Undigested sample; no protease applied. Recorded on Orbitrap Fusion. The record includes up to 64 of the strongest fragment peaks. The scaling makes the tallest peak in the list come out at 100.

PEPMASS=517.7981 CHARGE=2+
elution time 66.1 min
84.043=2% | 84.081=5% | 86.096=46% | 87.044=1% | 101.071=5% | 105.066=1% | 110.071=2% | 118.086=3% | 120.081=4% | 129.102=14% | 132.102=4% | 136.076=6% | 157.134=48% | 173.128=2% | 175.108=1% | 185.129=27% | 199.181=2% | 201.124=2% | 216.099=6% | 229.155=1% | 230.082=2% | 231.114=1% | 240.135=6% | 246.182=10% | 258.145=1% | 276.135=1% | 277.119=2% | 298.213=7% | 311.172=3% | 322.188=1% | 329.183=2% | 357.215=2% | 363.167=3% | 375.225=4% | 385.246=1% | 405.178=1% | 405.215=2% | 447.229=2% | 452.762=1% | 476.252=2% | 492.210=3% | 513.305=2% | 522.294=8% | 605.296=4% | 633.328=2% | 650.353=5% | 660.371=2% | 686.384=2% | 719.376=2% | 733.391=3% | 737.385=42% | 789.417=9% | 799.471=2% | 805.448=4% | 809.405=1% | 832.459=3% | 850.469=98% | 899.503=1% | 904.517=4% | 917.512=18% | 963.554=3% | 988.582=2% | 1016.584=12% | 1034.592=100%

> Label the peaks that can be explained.
y1 +V (118.09), y2 +K (246.18), y3 +E (375.23), y4 +F (522.29), y5 +Q (650.35), y6 +S (737.39), y7 +L (850.47), y8 +I (963.55), b2 +AI (185.13), b3 +L (298.21), b4 +S (385.25), b5 +Q (513.31), b6 +F (660.37), b7 +E (789.42), b8 +K (917.51), y2-NH3 (229.16), y3-H2O (357.22), y5-NH3 (633.33), y6-H2O (719.38), y7-H2O (832.46), b8-H2O (899.50), a2 (157.13), precursor (1034.59), int(LS-CO) (173.13), int(LS) (201.12), int(SQ) (216.10), int(EK-H2O) (240.14), int(EK) (258.15), int(QF) (276.14), int(FE) (277.12), int(LSQ-H2O) (311.17), int(LSQ) (329.18), int(SQF) (363.17), int(QFE) (405.18), int(FEK) (405.22), int(LSQF) (476.25), int(SQFE) (492.21), immonium E-H2O (84.04), immonium K-NH3 (84.08), immonium L/I (86.10), immonium Q (101.07), immonium F (120.08)

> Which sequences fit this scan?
{"AILSQFEKV": "99%"}

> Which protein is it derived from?
Protein LZIC (LZIC, Q8WZA0), residues 159 to 167.

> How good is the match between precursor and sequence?
The theoretical m/z is 517.7977, which gives an error of +0.8 ppm.

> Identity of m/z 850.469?
It is y7 at m/z 850.469: the last 7 residues (LSQFEKV), charge 1+.